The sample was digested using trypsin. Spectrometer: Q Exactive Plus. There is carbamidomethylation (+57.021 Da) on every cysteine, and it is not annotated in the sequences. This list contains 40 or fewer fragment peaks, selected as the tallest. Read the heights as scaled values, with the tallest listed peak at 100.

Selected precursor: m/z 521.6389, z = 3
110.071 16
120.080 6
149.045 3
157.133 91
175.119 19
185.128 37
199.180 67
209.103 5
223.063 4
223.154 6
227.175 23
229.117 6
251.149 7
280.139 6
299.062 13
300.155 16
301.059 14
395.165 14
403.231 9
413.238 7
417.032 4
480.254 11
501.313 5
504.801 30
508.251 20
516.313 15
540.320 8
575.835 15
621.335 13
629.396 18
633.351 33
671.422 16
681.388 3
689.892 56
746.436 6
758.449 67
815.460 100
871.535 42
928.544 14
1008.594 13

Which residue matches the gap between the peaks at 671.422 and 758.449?
The observed gap, 87.027, agrees with the residue mass of serine (S), 87.032.

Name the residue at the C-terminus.
Arginine, written R.

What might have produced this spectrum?
1. ALLDAAHISGLNVLR (confidence 0.99)

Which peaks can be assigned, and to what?
- 157.133: a2
- 758.449: y7
- 689.892: y13^2
- 871.535: y8
- 185.128: b2
- 633.351: y12^2
- 504.801: y9^2
- 175.119: y1
- 671.422: y6
- 110.071: Imm-H
- 300.155: LDA internal
- 575.835: y11^2
- 395.165: DAAH internal
- 1008.594: y9
- 403.231: b8^2
- 540.320: y10^2
- 251.149: HI internal
- 413.238: b4
- 746.436: y14^2
- 280.139: AAH internal
- 223.154: HI-28 internal
- 229.117: LD internal
- 501.313: y4
- 209.103: AH internal
Probable co-eluting peptide: LLGELLLDR, 2+, precursor 521.32. Ions: b2 227.175, y4 516.313, y5 629.396, y7 815.460, y8 928.544